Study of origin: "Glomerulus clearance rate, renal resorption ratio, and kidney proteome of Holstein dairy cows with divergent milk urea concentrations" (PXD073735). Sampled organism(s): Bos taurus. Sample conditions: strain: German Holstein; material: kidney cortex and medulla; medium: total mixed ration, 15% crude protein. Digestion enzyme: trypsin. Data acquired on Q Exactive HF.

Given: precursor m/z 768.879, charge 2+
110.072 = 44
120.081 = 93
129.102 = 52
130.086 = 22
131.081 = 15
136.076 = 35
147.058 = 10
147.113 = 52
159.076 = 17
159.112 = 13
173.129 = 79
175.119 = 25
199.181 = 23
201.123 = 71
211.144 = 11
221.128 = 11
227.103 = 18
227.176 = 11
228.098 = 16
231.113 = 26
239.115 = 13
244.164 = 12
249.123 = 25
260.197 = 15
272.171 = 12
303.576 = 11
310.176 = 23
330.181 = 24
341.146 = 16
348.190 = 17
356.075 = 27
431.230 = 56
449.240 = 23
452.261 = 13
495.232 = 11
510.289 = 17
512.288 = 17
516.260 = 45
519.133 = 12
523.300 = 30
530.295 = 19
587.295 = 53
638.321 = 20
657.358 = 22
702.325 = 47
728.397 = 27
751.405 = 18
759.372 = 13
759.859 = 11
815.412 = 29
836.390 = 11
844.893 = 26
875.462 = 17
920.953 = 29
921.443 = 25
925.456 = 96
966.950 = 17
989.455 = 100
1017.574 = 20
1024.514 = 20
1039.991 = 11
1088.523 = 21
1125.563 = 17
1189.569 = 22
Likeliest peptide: SIFTVC(+71.04)LDAPM(+15.99)PR
Estimated confidence: secure, 99%
Mods: propionamide on C6 and oxidation on M11
Chemical formula: C67H109N17O20S2
Intensity explained: 56%
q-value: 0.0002
Protein match: Carnitine O-acetyltransferase (CRAT, Q08DN5)
Residues whose order the peaks leave open: S1-I2, P10-M11
Peaks accounted for: 120.081 -> immonium F, 173.129 -> a2, 175.119 -> y1, 201.123 -> b2, 221.128 -> internal FT-CO, 231.113 -> internal FT-H2O, 249.123 -> internal FT, 272.171 -> y2, 330.181 -> b3-H2O, 348.190 -> b3, 431.230 -> b4-H2O, 449.240 -> b4, 452.261 -> y4-CH4SO, 495.232 -> y8++, 516.260 -> y4, 523.300 -> y5-CH4SO, 530.295 -> b5-H2O, 587.295 -> y5, 638.321 -> y6-CH4SO, 702.325 -> y6, 751.405 -> y7-CH4SO, 815.412 -> y7, 925.456 -> y8-CH4SO, 989.455 -> y8, 1088.523 -> y9, 1189.569 -> y10